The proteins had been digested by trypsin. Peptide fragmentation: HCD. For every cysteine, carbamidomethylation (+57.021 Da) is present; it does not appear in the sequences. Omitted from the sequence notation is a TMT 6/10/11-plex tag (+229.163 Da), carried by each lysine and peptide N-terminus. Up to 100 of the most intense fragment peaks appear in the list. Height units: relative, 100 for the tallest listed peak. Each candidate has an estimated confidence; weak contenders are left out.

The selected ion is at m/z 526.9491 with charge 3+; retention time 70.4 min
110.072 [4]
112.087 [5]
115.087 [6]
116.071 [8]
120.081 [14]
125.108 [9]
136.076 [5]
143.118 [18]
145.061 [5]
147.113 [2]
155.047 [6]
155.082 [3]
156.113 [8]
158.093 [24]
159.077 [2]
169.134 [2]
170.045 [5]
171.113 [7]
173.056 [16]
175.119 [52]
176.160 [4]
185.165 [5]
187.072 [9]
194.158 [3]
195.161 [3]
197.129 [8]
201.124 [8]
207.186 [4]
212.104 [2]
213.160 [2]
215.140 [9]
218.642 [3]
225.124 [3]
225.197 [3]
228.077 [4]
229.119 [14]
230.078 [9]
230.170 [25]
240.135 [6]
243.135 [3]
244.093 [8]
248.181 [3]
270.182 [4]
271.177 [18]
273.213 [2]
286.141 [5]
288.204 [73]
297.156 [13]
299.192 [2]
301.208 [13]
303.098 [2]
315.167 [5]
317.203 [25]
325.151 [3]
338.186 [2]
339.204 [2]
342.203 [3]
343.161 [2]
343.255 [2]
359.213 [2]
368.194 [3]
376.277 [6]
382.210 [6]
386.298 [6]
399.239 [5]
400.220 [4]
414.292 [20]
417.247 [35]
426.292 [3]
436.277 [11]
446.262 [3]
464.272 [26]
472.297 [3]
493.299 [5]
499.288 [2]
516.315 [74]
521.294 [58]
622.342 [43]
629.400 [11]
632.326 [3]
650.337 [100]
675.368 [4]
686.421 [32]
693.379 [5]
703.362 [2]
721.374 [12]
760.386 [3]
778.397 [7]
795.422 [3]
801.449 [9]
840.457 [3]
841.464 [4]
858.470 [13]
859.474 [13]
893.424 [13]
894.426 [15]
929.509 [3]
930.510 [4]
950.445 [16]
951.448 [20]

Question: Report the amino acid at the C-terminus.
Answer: Arginine (R)

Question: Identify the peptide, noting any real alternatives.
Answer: SFGEAGDGLVELR (prob. 0.99)

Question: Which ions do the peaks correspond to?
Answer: 175.12 [y_1 +R], 288.20 [y_2 +L], 417.25 [y_3 +E], 516.32 [y_4 +V], 629.40 [y_5 +L], 686.42 [y_6 +G], 801.45 [y_7 +D], 858.47 [y_8 +G], 929.51 [y_9 +A], 317.20 [b_1 +S], 464.27 [b_2 +F], 521.29 [b_3 +G], 650.34 [b_4 +E], 721.37 [b_5 +A], 778.40 [b_6 +G], 893.42 [b_7 +D], 950.45 [b_8 +G], 158.09 [y_1-NH3], 271.18 [y_2-NH3], 399.24 [y_3-H2O], 400.22 [y_3-NH3], 499.29 [y_4-NH3], 840.46 [y_8-H2O], 446.26 [b_2-H2O], 632.33 [b_4-H2O], 703.36 [b_5-H2O], 760.39 [b_6-H2O], 436.28 [a_2], 493.30 [a_3], 622.34 [a_4], 693.38 [a_5], 143.12 [internal-GL-CO], 145.06 [internal-GD-CO], 159.08 [internal-GE-CO], 171.11 [internal-GL], 173.06 [internal-GD], 185.17 [internal-LV-CO], 187.07 [internal-GE], 201.12 [internal-VE-CO], 213.16 [internal-LV], 215.14 [internal-EL-CO], 225.12 [internal-EL-H2O], 229.12 [internal-VE], 230.08 [internal-GDG], 243.14 [internal-EL], 244.09 [internal-AGD], 270.18 [internal-GLV], 286.14 [internal-DGL], 342.20 [internal-LVE], 343.16 [internal-GDGL], 112.09 [imm. R-NH3], 120.08 [imm. F], 230.17 [intact tag], 859.47 [y_8 iso1], 894.43 [b_7 iso1], 930.51 [y_9 iso1]

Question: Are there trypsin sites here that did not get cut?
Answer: No, none.

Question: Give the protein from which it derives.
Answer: Prohibitin 1 (Phb1, P24156), residues 227 to 239.

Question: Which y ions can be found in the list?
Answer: y1, y2, y3, y4, y5, y6, y7, y8 and y9.